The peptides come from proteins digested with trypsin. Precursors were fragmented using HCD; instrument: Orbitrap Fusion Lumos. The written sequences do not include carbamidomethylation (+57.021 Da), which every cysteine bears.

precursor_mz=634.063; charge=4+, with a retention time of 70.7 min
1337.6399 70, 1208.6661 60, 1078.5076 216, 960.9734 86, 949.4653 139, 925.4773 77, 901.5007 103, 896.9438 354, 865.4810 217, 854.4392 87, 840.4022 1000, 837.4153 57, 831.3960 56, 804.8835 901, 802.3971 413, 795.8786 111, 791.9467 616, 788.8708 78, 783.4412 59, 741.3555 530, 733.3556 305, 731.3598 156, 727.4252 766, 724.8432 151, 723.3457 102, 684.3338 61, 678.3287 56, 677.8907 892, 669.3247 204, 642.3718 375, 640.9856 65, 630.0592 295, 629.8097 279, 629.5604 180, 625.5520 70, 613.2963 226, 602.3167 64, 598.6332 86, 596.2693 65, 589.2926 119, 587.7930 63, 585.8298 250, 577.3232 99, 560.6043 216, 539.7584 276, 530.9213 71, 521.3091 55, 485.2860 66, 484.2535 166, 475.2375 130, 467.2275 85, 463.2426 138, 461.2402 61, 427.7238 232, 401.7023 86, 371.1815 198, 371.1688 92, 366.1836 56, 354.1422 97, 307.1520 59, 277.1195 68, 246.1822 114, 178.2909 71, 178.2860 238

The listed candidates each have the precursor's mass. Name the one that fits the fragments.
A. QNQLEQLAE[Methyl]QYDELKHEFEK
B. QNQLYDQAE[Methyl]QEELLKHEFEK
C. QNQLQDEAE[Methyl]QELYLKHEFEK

Candidate A.

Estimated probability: 0.90
Assignments: int(EF) (277.12), b3-NH3 (354.14), b3 (371.17), b4-NH3 (467.23), b4 (484.25), y13 3+ (560.60), y9 2+ (587.79), b5-NH3 (596.27), b5 (613.30), precursor-H2O 4+ (629.56), precursor-NH3 4+ (629.81), precursor-NH3 4+ isotope (630.06), y15 3+ (640.99), y10 2+ (669.32), b6-H2O (723.35), y11-NH3 2+ (724.84), y11 2+ (733.36), b6 (741.36), y12-H2O 2+ (795.88), y19 3+ (802.40), y12 2+ (804.88), y13-H2O 2+ (831.40), b7-NH3 (837.42), y13 2+ (840.40), b7 (854.44), y14 2+ (896.94), b8 (925.48), y15 2+ (960.97), y10 (1337.64)